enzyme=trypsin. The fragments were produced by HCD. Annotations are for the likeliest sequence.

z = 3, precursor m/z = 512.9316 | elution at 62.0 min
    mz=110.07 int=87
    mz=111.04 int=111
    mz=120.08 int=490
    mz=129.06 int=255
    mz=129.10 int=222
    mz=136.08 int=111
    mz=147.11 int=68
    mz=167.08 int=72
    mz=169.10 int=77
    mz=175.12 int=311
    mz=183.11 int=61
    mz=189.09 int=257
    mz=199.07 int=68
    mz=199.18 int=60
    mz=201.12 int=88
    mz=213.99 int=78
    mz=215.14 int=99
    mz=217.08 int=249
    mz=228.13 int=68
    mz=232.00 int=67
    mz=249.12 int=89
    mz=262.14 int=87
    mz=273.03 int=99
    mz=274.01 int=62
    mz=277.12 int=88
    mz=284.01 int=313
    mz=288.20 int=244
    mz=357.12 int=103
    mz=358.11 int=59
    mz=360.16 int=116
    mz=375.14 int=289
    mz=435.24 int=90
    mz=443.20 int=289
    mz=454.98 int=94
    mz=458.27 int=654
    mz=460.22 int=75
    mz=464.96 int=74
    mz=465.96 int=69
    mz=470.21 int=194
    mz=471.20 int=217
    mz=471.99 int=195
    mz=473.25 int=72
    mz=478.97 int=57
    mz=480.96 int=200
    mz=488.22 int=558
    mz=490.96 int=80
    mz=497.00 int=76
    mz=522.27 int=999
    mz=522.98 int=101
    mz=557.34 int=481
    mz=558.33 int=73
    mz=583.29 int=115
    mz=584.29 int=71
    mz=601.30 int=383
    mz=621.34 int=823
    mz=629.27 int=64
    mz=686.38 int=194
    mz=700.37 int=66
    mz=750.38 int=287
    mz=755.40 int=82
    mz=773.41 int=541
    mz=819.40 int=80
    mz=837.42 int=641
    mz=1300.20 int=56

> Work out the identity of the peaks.
175.12	y(1)
189.09	internal SE-CO
199.07	internal SE-H2O
217.08	internal SE
288.20	y(2)
357.12	b(3)-H2O
358.11	b(3)-NH3
360.16	internal MDI
375.14	b(3)
435.24	y(3)
458.27	y(4)-CH4SO
460.22	a(4)
470.21	b(4)-H2O
471.20	b(4)-NH3
473.25	internal MDII
488.22	b(4)
522.27	y(4)
557.34	y(5)-CH4SO
583.29	b(5)-H2O
601.30	b(5)
621.34	y(5)
686.38	y(6)-CH4SO
700.37	b(6)
750.38	y(6)
819.40	y(7)-H2O
837.42	y(7)

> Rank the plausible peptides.
QMDIIVSEVSM[Oxidation]IR (prob. 0.99)

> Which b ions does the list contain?
b3, b4, b5 and b6.

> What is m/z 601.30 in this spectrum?
m/z: 601.30 | Ion: b(5) | Description: the first 5 residues (QMDII), charge 1+